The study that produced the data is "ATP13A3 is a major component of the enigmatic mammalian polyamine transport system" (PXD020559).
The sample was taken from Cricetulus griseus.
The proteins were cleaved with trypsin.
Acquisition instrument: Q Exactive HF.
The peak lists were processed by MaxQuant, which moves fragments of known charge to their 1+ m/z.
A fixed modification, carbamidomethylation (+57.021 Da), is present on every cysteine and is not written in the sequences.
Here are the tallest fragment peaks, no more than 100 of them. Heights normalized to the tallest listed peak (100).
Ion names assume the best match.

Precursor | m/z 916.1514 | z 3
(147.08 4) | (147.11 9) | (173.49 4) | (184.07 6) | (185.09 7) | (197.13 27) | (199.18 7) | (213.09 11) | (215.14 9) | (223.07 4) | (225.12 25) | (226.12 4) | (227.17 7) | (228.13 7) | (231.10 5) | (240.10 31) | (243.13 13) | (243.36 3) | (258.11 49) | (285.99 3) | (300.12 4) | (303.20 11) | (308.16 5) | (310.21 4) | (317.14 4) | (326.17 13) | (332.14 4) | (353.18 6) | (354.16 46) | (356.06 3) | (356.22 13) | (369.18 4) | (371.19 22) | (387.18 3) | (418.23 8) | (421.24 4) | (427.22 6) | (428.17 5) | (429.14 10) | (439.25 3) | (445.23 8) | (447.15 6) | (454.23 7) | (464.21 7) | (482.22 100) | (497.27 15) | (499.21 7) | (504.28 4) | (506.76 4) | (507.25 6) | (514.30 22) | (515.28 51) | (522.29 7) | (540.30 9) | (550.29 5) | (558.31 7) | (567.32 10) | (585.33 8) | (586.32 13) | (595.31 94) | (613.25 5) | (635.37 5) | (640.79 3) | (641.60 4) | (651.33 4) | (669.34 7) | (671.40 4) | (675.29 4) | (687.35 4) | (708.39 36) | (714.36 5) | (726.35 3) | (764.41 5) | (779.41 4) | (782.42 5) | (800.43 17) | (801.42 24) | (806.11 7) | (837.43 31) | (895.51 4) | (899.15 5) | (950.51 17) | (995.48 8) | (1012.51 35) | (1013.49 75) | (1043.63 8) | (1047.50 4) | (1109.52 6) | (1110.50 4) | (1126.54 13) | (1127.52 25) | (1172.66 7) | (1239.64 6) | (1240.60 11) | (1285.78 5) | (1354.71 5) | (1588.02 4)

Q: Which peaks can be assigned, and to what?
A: [(147.11, "y1"), (303.20, "y3"), (514.30, "y5"), (585.33, "y6"), (800.43, "y8"), (1012.51, "y10"), (506.76, "y10²⁺"), (1126.54, "y11"), (1239.64, "y12"), (225.12, "b2"), (354.16, "b3"), (482.22, "b4"), (595.31, "b5"), (708.39, "b6"), (837.43, "b7"), (950.51, "b8"), (497.27, "y5-NH3"), (782.42, "y8-H2O"), (995.48, "y10-NH3"), (1109.52, "y11-NH3"), (464.21, "b4-H2O"), (197.13, "a2"), (326.17, "a3"), (454.23, "a4"), (567.32, "a5"), (185.09, "int PD-CO"), (199.18, "int LL-CO"), (213.09, "int PD"), (215.14, "int LT"), (227.17, "int LL"), (228.13, "int LN"), (231.10, "int TE"), (240.10, "int EQ-H2O"), (243.13, "int IE"), (258.11, "int EQ"), (300.12, "int PDS"), (332.14, "int TTE"), (353.18, "int IEQ-H2O"), (356.22, "int LLE"), (371.19, "int IEQ"), (428.17, "int PDSQ"), (445.23, "int LTTE"), (499.21, "int PDSQA")]

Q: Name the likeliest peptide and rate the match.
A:
* [Gln->pyro-Glu]-QIEQLLELLTTEILNPDSQAPNGVK - 99%

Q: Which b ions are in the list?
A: b2, b3, b4, b5, b6, b7 and b8.

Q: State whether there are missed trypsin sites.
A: Zero missed sites.